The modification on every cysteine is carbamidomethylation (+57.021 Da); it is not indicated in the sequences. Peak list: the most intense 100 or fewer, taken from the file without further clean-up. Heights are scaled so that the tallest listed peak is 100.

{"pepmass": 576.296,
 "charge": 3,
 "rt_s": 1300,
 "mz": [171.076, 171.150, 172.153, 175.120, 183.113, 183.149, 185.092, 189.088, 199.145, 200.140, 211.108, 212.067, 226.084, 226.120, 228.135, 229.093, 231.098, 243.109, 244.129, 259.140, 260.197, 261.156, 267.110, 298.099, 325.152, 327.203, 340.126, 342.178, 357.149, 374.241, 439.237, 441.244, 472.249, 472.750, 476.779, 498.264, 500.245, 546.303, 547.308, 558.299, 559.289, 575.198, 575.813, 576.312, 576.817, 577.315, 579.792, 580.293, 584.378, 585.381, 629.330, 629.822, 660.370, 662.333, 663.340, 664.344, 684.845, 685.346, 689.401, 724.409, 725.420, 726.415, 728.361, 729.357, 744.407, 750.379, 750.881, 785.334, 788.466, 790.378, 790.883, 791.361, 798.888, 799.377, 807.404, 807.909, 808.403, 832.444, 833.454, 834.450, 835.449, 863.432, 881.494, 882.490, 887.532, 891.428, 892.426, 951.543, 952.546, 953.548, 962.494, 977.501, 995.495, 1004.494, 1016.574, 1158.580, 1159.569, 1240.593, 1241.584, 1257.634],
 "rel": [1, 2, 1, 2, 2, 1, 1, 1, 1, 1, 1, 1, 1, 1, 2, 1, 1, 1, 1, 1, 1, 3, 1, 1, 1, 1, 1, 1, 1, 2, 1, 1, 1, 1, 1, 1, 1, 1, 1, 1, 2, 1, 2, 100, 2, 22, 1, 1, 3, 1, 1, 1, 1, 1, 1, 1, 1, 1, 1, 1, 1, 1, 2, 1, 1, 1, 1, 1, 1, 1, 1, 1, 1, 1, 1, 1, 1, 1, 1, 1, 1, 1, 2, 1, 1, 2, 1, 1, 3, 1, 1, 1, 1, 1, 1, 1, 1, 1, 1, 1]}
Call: INNQVYNHCPILNK [confident, 99%]
Modifications: only the fixed ones
Theoretical neutral mass: 1725.8621 Da
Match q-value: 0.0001
Measured neutral mass: 1725.866 Da
Peak assignments:
261.156	y2
584.378	y5
228.135	b2
374.241	y3
1158.580	y9
744.407	y6
200.140	a2
807.404	y13²⁺
211.108	b2-NH3
995.495	y8
750.379	y12²⁺
629.330	y10²⁺
579.792	y9²⁺
342.178	b3
580.293	y9²⁺ iso1
750.881	y12²⁺ iso1
1257.634	y10
585.381	y5 iso1
244.129	y2-NH3
798.888	y13-NH3²⁺
325.152	b3-NH3
441.244	y7²⁺
684.845	y11-NH3²⁺
685.346	y11-NH3²⁺ iso1
498.264	y8²⁺
807.909	y13²⁺ iso1
1240.593	y10-NH3

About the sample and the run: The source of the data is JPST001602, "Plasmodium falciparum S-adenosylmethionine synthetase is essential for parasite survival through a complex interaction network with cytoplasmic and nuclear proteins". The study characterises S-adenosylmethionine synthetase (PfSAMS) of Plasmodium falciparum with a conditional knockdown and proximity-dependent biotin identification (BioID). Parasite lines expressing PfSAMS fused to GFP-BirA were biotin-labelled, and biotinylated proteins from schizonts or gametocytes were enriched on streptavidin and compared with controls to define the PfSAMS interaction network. The sample: organism: Plasmodium falciparum; strain: NF54; extract: streptavidin pull-down of biotinylated proteins; method: nanoLC-MS/MS Orbitrap Exploris 480 DDA positive mode. The peptides come from proteins digested with trypsin. Fragment ions were generated by HCD.